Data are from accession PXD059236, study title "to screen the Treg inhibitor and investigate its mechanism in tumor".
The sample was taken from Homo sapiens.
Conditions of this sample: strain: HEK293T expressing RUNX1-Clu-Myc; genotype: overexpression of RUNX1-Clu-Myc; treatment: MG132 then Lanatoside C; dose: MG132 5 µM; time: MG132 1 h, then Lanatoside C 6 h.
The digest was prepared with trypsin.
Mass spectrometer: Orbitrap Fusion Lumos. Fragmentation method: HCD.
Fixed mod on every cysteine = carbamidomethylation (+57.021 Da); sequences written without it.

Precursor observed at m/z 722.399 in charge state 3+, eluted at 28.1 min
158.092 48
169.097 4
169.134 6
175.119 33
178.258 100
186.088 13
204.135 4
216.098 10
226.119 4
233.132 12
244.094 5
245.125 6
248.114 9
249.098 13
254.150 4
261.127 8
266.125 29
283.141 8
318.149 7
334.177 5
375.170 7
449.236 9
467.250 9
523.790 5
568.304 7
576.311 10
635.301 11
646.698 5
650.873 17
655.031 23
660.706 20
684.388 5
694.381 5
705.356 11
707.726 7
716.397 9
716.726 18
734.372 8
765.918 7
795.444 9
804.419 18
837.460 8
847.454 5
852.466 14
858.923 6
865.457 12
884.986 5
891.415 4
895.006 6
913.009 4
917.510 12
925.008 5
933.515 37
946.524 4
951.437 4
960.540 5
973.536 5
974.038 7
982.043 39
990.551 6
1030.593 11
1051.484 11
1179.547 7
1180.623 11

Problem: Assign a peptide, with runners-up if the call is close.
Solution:
  NAPPVRTENRLIVENLSSR (confident)

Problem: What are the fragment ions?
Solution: a2 158.092; y17-NH3++ 982.043; y16-NH3++ 933.515; y1 175.119; y17+++ 660.706; y7 804.419; precursor-NH3+++ 716.726; y11++ 650.873; b15++ 852.466; b2 186.088; y8 917.510; b8 865.457; y9 1030.593; y6 705.356; y5 576.311; internal EN-CO 216.098; b14++ 795.444; precursor-H2O+++ 716.397; a8 837.460; b3 283.141; b10++ 568.304; y13++ 765.918; y2-NH3 245.125; y17++ 990.551; y15-NH3++ 884.986; internal EN 244.094; y18+++ 684.388; internal AP 169.097